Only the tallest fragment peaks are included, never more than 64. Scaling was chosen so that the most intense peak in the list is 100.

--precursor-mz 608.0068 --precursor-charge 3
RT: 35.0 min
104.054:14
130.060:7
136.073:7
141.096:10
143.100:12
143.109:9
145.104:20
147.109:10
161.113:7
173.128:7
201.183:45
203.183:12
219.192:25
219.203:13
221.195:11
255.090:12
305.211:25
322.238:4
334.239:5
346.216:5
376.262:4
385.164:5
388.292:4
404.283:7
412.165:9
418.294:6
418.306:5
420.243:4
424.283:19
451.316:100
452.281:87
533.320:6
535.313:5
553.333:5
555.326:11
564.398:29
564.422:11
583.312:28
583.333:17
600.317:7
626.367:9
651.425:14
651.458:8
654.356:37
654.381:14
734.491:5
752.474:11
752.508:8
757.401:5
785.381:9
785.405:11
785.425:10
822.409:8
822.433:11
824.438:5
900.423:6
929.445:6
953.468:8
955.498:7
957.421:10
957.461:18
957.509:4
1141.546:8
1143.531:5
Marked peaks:
| m/z | ion |
|---|---|
| 451.316 | y1 |
| 452.281 | b1 |
| 654.356 | b3 |
| 564.398 | y2 |
| 583.312 | b2 |
| 305.211 | tag ion |
| 424.283 | a1 |
| 957.461 | b6 |
| 651.425 | y3 |
| 104.054 | immonium M |
| 752.474 | y4 |
| 785.405 | b4 |
| 555.326 | a2 |
| 626.367 | a3 |
| 900.423 | b5 |
| 929.445 | a6 |
| 757.401 | a4 |
Candidates, best first:
- [iTRAQ8plex]-FMAMN[Deamidated]GLTSLK[iTRAQ8plex]	confident
Mods: an iTRAQ 8-plex tag on the N-terminus, deamidation on N5 and an iTRAQ 8-plex tag on K11
Precursor mass error: -0.2 ppm
Matched intensity: 50%
Cleavages seen: 10 of 10
Observed mass: 1820.999 Da

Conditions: Sample from Arachis hypogaea. Sample conditions: run type: fraction series; material: shell; extract: high-pH reversed-phase peptide fraction; itraq channels: mixed treatment conditions. The digesting enzyme was trypsin. Data were collected on TripleTOF 5600.